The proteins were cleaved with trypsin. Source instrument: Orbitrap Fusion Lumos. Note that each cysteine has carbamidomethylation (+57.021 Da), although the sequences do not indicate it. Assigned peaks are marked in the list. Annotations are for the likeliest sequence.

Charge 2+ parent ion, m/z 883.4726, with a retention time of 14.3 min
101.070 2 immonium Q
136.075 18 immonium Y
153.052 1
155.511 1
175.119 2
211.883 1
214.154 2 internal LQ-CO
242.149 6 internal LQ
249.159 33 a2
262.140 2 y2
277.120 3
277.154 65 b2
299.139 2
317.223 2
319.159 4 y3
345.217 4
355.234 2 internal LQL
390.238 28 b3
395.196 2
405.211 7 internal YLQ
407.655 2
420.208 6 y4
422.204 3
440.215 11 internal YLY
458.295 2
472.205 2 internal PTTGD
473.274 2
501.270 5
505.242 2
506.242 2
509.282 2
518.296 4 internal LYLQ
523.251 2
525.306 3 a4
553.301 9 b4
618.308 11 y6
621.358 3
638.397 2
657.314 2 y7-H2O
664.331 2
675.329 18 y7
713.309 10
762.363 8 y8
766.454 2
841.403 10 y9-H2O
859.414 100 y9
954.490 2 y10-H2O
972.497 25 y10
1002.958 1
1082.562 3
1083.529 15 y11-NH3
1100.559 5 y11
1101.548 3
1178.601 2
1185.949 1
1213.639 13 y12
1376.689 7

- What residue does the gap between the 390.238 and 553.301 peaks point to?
  The gap amounts to 163.063; the matching residue is tyrosine (Y) at residue mass 163.063.

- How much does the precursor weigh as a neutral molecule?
  The neutral mass is 1764.931 Da, from (m/z − 1.00728) × 2.

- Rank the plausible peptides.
  LYLYLQLPSGPTTGDK
P(correct): 0.99

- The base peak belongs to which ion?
  Ion: y9. m/z: 859.414. Corresponds to the last 9 residues (PSGPTTGDK), charge 1+.

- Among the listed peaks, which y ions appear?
  y2, y3, y4, y6, y7, y8, y9, y10, y11 and y12.

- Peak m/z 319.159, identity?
  The signal at m/z 319.159 is annotated y3: the last 3 residues (GDK), charge 1+.

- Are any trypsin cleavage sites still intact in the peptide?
  Missed sites: 0.